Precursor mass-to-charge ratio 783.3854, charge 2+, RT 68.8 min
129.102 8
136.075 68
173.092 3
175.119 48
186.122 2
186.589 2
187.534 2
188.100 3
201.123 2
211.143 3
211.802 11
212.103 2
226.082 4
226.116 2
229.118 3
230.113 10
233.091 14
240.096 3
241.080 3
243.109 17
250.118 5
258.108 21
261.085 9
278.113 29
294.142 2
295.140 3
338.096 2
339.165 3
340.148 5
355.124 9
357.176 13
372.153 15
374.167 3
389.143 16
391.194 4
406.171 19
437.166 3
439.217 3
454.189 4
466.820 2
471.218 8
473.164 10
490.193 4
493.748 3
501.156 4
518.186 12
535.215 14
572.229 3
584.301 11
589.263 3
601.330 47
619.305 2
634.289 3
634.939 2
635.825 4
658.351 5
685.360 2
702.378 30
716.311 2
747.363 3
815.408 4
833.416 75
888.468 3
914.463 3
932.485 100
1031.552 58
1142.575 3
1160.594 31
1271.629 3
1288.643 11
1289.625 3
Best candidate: YNQEVVMTPITDR (99%)
Chemical formula: C67H108N18O23S
Error: +0.4 ppm
Matched intensity: 83%
Bonds covered: 9 of 12
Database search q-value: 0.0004
Observed mass: 1564.756 Da
Order not shown by the fragments: Y1-N2, P9-I10, T11-D12
What each peak is: 932.485: y8+, 833.416: y7+, 136.075: Imm-Y, 1031.552: y9+, 175.119: y1+, 601.330: y5+, 1160.594: y10+, 702.378: y6+, 278.113: b2+, 258.108: internal QE, 406.171: b3+, 243.109: internal NQ, 389.143: b3-NH3+, 372.153: internal NQE, 535.215: b4+, 357.176: internal QEV, 518.186: b4-NH3+, 1288.643: y11+, 584.301: y5-NH3+, 230.113: internal QE-CO, 261.085: b2-NH3+, 471.218: internal NQEV, 250.118: a2+, 635.825: y11-H2O++, 391.194: y3+, 815.408: y7-H2O+, 339.165: internal QEV-H2O, 374.167: y3-NH3+, 1142.575: y10-H2O+, 211.143: internal PI, 1271.629: y11-NH3+, 240.096: internal QE-H2O, 229.118: internal EV, 201.123: internal EV-CO

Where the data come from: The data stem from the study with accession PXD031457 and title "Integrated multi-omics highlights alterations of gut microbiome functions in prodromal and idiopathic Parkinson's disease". Experimental condition: organism: human gut metagenome; material: feces. Digest: trypsin. Instrument of acquisition: Q Exactive HF.